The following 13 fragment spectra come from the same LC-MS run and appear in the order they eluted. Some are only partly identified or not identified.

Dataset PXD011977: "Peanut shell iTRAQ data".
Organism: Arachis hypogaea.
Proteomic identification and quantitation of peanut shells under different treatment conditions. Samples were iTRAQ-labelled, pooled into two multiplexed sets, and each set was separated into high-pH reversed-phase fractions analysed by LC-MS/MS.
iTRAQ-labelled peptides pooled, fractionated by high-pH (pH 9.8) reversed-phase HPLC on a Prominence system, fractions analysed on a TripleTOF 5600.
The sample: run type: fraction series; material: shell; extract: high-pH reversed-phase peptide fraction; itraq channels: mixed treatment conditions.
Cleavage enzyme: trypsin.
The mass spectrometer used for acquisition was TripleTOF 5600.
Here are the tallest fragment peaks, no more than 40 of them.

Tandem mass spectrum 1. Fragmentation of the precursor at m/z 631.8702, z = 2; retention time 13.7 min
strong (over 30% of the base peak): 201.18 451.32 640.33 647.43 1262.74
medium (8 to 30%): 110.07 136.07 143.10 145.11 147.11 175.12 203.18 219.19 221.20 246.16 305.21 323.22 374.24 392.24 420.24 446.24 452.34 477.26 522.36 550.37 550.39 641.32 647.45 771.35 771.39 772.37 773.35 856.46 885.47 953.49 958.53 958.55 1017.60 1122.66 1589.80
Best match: [+304.2054]-SAQLLAEAR
Reliability: 0.90
Mods: an iTRAQ 8-plex tag on the N-terminus; Molecular formula: C47[13C]7H95N16[15N]O17; Order not fixed by the main ion series: A2-L5, A6-E7, A8-R9
Annotation:
246.16 → y2
392.24 → b1
446.24 → y4
1017.60 → b7
1262.74 → precursor

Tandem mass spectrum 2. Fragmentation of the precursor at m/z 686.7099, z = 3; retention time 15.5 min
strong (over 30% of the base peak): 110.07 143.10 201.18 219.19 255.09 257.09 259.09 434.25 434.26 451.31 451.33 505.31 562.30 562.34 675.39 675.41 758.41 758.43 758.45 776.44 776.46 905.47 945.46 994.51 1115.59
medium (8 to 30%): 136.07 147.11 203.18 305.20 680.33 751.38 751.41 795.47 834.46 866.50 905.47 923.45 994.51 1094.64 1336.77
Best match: [+304.2054]-EAGITM[+15.9949]AVVADQTK[+304.2054]
Reliability: 0.99
Mods: an iTRAQ 8-plex tag on the N-terminus, oxidation on M6 and an iTRAQ 8-plex tag on K14; Molecular formula: C74[13C]14H152N22[15N]2O29S; Order not fixed by the main ion series: A2-G3, A10-T13
Annotation:
434.26 → b1
451.31 → y1
562.30 → b3
675.39 → b4
758.43 → b5-18
776.44 → b5
866.50 → y5
905.47 → b6-18
923.45 → b6
994.51 → b7

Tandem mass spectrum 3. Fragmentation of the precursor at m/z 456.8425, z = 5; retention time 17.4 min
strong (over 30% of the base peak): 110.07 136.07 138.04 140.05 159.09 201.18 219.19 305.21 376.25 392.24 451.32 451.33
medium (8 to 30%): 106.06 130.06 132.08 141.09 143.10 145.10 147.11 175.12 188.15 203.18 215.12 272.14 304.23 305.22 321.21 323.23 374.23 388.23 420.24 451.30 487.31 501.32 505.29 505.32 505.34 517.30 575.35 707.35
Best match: [+304.2054]-AESDFRDNYSPGWK[+304.2054]
Reliability: 0.90
Mods: an iTRAQ 8-plex tag on the N-terminus and an iTRAQ 8-plex tag on K14; Molecular formula: C88[13C]14H150N26[15N]2O31; Order not fixed by the main ion series: S3-D4, F5-W13
Annotation:
136.07 → imm Y
159.09 → imm W
376.25 → b1
451.32 → y1
505.29 → b2
707.35 → b4

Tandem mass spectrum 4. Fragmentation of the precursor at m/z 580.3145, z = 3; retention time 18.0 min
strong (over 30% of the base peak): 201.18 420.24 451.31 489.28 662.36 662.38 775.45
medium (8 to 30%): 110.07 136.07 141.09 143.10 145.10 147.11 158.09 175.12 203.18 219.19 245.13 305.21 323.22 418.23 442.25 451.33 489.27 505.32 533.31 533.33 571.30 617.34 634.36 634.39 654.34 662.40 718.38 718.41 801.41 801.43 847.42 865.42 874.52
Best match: [+304.2054]-DIELVM[+15.9949]TQAGVSR
Reliability: 0.99
Mods: an iTRAQ 8-plex tag on the N-terminus and oxidation on M6; Molecular formula: C66[13C]7H127N20[15N]O25S; Order not fixed by the main ion series: G10-S12
Annotation:
158.09 → y1-17
175.12 → y1
245.13 → y2-17
418.23 → y4
420.24 → b1
489.28 → y5
505.32 → a2
533.33 → b2
617.34 → y6
634.36 → a3
662.36 → b3
718.38 → y7
775.45 → b4
847.42 → y8-18
865.42 → y8
874.52 → b5

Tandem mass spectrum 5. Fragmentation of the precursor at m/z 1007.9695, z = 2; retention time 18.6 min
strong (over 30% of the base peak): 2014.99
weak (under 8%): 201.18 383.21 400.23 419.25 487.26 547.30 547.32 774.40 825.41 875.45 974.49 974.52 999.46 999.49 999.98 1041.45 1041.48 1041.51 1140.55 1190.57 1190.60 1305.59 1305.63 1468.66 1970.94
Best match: [+304.2054]-NQYDTDVTTWSPAGR
Reliability: 0.99
Mods: an iTRAQ 8-plex tag on the N-terminus; Molecular formula: C80[13C]7H131N24[15N]O30; Order not fixed by the main ion series: T5-D6, T9-W10, P12-R15
Annotation:
383.21 → y4-17
400.23 → y4
419.25 → b1
487.26 → y5
547.32 → b2
774.40 → y7
825.41 → b4
875.45 → y8
974.49 → y9
999.49 → precursor-17^2+
1041.48 → b6
1140.55 → b7
1190.57 → y11
1305.59 → y12
1468.66 → y13
2014.99 → precursor

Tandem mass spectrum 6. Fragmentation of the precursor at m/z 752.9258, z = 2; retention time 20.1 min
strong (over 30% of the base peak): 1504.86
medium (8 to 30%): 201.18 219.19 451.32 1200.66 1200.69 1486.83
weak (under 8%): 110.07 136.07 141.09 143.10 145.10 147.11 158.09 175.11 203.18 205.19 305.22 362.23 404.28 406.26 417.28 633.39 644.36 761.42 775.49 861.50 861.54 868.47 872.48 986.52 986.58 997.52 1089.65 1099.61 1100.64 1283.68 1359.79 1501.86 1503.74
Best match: [+304.2054]-TLNVEVEQLR
Reliability: 0.90
Mods: an iTRAQ 8-plex tag on the N-terminus; Molecular formula: C58[13C]7H113N18[15N]O21; Order not fixed by the main ion series: V4-E5, V6-R10
Annotation:
158.09 → y1-17
406.26 → b1
633.39 → b3
644.36 → y5
861.50 → b5
872.48 → y7
986.52 → y8
1099.61 → y9
1504.86 → precursor

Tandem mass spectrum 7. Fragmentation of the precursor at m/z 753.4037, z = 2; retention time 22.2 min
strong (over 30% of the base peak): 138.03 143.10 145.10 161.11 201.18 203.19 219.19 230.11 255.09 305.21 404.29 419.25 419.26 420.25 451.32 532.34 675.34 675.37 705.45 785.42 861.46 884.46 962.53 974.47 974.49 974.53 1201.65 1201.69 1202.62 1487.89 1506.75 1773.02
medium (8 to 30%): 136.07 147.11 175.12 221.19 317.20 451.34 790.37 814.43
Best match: [+304.2054]-NILADINEGSR
Reliability: 0.90
Mods: an iTRAQ 8-plex tag on the N-terminus; Molecular formula: C56[13C]7H108N19[15N]O22; Order not fixed by the main ion series: N1-I2, L3-A4, I6-S10
Annotation:
175.12 → y1
305.21 → intact tag
532.34 → b2
675.34 → y6
790.37 → y7
974.49 → y9

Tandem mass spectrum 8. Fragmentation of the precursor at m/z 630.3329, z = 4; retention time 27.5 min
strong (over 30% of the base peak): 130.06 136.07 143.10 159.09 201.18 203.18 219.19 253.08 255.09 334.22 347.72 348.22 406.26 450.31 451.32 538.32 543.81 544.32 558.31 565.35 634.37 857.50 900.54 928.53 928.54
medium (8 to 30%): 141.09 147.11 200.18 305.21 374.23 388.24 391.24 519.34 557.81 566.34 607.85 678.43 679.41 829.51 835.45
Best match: [+304.2054]-TIDSNASEAEGVYNALQK[+304.2054]
Reliability: 0.90
Mods: an iTRAQ 8-plex tag on the N-terminus and an iTRAQ 8-plex tag on K18; Molecular formula: C94[13C]14H176N28[15N]2O38; Order not fixed by the main ion series: S4-N5, A6-Q17
Annotation:
136.07 → imm Y
305.21 → intact tag
406.26 → b1
451.32 → y1
519.34 → b2
634.37 → b3
835.45 → b5

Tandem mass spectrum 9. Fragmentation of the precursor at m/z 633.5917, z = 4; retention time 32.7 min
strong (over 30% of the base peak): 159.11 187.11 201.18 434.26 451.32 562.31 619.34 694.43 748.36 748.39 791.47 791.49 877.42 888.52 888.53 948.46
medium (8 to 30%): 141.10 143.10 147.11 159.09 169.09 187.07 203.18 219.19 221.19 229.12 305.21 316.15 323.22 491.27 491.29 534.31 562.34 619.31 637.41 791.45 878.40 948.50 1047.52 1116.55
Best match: [+304.2054]-EGAGEEAVSVELPAPPGWK[+304.2054]
Reliability: 0.99
Mods: an iTRAQ 8-plex tag on the N-terminus and an iTRAQ 8-plex tag on K19; Molecular formula: C100[13C]14H179N27[15N]2O35; Order not fixed by the main ion series: S9-A14
Annotation:
159.09 → imm W
159.11 → int(VS-28)
187.07 → int(GE)
187.11 → int(VS)
229.12 → int(VE)
305.21 → intact tag
316.15 → int(SVE)
434.26 → b1
451.32 → y1
491.27 → b2
534.31 → a3
562.31 → b3
619.34 → b4
637.41 → y2
694.43 → y3
748.39 → b5
791.47 → y4
877.42 → b6
888.52 → y5
948.46 → b7
948.50 → y15-17^2+
1047.52 → b8
1116.55 → b9-18

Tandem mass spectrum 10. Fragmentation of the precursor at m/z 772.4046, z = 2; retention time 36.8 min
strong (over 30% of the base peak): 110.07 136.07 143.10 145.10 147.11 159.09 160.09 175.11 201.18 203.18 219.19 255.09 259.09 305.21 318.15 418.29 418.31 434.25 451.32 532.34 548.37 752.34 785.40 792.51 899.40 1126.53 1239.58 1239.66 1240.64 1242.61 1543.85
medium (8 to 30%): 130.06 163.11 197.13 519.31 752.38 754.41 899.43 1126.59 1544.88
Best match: [+304.2054]-LNLFPGYMER
Reliability: 0.90
Mods: an iTRAQ 8-plex tag on the N-terminus; Molecular formula: C64[13C]7H110N17[15N]O18S; Order not fixed by the main ion series: P5-R10
Annotation:
136.07 → imm Y
305.21 → intact tag
532.34 → b2
752.34 → y6
899.40 → y7
1126.53 → y9

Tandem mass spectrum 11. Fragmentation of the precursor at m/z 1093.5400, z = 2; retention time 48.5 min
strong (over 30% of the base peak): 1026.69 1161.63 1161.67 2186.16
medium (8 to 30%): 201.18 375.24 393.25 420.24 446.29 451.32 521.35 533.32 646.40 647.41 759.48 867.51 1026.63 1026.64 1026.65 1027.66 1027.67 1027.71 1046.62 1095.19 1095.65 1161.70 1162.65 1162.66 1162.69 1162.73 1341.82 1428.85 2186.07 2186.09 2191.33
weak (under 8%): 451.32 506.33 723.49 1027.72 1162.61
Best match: [+304.2054]-DVQVLDDDDFILVGRY
Reliability: 0.60
Annotation:
420.24 → b1
867.51 → y7

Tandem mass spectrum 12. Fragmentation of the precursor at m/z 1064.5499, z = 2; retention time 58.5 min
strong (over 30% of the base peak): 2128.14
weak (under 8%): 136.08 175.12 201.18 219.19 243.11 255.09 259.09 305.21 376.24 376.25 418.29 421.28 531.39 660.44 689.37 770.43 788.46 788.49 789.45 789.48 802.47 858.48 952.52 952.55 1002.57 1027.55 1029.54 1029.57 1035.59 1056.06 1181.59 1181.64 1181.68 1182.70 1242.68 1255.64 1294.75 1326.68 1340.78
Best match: [+304.2054]-AQNALAEVQEFTSFLR
Reliability: 0.90
Mods: an iTRAQ 8-plex tag on the N-terminus; Molecular formula: C88[13C]7H150N25[15N]O29; Order not fixed by the main ion series: Q2-L5, V8-E10, F11-L15
Annotation:
175.12 → y1
376.25 → b1
770.43 → y6
802.47 → b5
1002.57 → b7
1056.06 → precursor-17^2+
1255.64 → y10
1326.68 → y11
2128.14 → precursor

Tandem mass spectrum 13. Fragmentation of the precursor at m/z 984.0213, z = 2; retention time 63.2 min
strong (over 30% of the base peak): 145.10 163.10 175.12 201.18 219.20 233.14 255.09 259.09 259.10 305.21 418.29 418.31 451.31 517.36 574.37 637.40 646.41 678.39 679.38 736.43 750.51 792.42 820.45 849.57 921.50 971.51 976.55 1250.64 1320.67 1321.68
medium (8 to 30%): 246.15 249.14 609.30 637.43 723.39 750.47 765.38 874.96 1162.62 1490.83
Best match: [+304.2054]-IVEATVEEIQAAFSR
Reliability: 0.90
Mods: an iTRAQ 8-plex tag on the N-terminus; Molecular formula: C80[13C]7H143N22[15N]O28; Order not fixed by the main ion series: T5-E8, I9-S14
Annotation:
175.12 → y1
418.29 → b1
517.36 → b2
646.41 → b3
792.42 → y7
1250.64 → y11
1321.68 → y12